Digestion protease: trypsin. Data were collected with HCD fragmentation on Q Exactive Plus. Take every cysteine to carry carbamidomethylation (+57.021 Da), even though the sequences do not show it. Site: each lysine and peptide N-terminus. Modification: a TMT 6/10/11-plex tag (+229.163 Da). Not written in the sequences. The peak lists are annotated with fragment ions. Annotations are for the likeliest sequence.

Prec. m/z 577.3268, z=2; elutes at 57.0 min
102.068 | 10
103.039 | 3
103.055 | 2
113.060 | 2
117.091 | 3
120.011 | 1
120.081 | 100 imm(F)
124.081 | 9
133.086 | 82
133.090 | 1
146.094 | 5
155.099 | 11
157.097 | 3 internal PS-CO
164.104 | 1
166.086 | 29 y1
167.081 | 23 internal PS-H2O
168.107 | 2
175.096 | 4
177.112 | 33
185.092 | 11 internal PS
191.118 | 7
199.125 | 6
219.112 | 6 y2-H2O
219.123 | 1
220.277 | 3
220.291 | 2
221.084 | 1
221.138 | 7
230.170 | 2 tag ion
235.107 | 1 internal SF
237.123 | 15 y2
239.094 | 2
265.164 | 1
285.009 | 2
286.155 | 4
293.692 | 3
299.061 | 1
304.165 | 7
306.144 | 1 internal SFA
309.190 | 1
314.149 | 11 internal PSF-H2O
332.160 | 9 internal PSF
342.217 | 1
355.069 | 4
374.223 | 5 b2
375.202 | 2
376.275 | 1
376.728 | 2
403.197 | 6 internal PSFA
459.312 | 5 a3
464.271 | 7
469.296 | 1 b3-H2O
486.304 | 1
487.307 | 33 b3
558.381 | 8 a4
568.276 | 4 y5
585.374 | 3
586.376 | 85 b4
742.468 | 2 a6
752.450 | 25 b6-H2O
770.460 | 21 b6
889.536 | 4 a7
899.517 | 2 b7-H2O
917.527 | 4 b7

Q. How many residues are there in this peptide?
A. Peptide length = 9 residues.

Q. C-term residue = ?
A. Phenylalanine, symbol F.

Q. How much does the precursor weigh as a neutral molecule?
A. 1152.639 Da, which is the difference m/z − 1.00728 multiplied by 2.

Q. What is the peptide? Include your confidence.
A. GSLVPSFAF - high

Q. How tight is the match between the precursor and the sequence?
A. m/z (calc) = 577.3264; error = +0.7 ppm.

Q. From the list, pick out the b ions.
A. b2, b3, b4, b6 and b7.

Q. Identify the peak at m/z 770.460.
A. The signal at m/z 770.460 corresponds to b6, namely the first 6 residues (GSLVPS), charge 1+.